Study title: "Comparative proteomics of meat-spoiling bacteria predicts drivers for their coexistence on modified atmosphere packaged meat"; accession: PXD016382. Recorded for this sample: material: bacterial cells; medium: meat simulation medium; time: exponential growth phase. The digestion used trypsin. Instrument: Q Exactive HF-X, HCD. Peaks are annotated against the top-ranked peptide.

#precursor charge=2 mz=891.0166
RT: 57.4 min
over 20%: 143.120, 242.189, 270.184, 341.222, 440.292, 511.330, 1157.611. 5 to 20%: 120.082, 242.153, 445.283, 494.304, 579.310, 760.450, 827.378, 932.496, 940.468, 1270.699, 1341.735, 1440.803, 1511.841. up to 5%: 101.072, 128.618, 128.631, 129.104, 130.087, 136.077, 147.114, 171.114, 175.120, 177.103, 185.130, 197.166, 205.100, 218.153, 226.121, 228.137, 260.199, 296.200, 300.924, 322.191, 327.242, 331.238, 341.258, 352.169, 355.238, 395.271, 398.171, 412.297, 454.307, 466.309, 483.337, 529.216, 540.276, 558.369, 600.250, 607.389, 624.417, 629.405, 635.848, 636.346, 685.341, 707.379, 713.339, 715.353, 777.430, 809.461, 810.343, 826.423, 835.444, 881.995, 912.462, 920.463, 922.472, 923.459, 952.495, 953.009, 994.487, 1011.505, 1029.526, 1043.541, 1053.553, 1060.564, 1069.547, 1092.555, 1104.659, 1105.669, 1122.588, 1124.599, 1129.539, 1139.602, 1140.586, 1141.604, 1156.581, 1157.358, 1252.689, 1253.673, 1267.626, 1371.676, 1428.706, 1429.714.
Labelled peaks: 147.114: y1, 218.153: y2, 331.238: y3, 445.283: y4, 558.369: y5, 629.405: y6, 760.450: y7, 932.496: y9, 1060.564: y10, 1157.611: y11, 579.310: y11++, 1270.699: y12, 635.848: y12++, 1341.735: y13, 1440.803: y14, 1511.841: y15, 171.114: b1, 270.184: b2, 341.222: b3, 440.292: b4, 511.330: b5, 624.417: b6, 129.104: y1-H2O, 130.087: y1-NH3, 1043.541: y10-NH3, 1139.602: y11-H2O, 1140.586: y11-NH3, 1252.689: y12-H2O, 1253.673: y12-NH3, 143.120: a1, 242.189: a2, 412.297: a4, 483.337: a5, 185.130: int(AL), 226.121: int(PQ), 228.137: int(LN), 242.153: int(AVA), 355.238: int(AVAL), 398.171: int(PQGD), 529.216: int(PQGDM), 600.250: int(PQGDMA), 101.072: imm Q
Peptide candidates: {"(+57.02)-LVAVALPQGDMALNIAK": "85%"}
Modified residues: carbamidomethylation on the N-terminus
Chemical formula: C79H137N21O23S
Calculated mass: 1779.9917 Da
Precursor error: +15.1 ppm
Explained intensity: 81%
Observed mass: 1780.019 Da
Residues whose order the peaks leave open: G9-D10